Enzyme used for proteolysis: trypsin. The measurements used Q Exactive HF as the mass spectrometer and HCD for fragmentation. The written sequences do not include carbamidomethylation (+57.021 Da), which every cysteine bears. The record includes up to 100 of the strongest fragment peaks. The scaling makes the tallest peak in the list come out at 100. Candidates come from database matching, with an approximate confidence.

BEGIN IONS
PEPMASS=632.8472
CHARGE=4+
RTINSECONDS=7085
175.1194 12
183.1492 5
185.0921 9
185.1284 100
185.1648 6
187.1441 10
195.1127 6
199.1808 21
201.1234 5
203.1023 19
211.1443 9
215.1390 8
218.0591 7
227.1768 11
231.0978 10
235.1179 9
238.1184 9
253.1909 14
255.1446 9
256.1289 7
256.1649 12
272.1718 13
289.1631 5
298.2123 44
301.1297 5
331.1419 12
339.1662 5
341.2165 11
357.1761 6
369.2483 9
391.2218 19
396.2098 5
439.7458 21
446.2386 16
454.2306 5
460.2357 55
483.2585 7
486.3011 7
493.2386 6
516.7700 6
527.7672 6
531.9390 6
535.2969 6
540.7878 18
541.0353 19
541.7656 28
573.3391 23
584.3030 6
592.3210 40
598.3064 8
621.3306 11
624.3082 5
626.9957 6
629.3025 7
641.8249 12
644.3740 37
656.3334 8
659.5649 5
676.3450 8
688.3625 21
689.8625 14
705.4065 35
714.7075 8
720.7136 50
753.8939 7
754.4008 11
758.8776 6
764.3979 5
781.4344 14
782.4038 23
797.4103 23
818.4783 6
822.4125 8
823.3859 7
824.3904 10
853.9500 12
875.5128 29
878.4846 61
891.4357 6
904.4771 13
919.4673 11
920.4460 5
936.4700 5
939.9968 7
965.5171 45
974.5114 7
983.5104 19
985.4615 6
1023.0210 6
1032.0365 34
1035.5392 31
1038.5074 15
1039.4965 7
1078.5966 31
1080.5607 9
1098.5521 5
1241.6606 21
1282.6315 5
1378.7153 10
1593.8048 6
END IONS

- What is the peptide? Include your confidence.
  IAIAPPSATLSGAHYLSPHASTLPR (firm, 99%)

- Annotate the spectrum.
  175.1194 y1, 183.1492 internal-LP-CO, 185.0921 internal-PS, 185.1284 b2, 187.1441 internal-TL-CO, 195.1127 internal-PP, 201.1234 internal-LS, 211.1443 internal-LP, 215.1390 internal-TL, 235.1179 internal-PH, 238.1184 internal-PSA-H2O, 255.1446 y2-NH3, 256.1289 internal-PSA, 256.1649 internal-AIA, 272.1718 y2, 298.2123 b3, 301.1297 internal-HY, 357.1761 internal-PSAT, 369.2483 b4, 391.2218 y7 2+, 439.7458 y8 2+, 454.2306 internal-PPSAT, 483.2585 y9 2+, 486.3011 y4, 531.9390 y15 3+, 573.3391 y5, 621.3306 y11 2+, 626.9957 y18 3+, 644.3740 y6, 688.3625 y20 3+, 689.8625 y12 2+, 720.7136 y21 3+, 753.8939 y14 2+, 754.4008 y14 2+ isotope, 764.3979 y7-NH3, 781.4344 y7, 797.4103 y15 2+, 853.9500 y16 2+, 878.4846 y8, 904.4771 y17 2+, 939.9968 y18 2+, 965.5171 y9, 974.5114 y19-H2O 2+, 983.5104 y19 2+, 1023.0210 y20-H2O 2+, 1032.0365 y20 2+, 1078.5966 y10, 1080.5607 y21 2+, 1241.6606 y11, 1378.7153 y12, 1593.8048 y15

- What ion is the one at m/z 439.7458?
  The ion y8 2+ gives the peak at m/z 439.7458; it corresponds to the last 8 residues (PHASTLPR), charge 2+.

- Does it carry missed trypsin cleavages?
  There are none.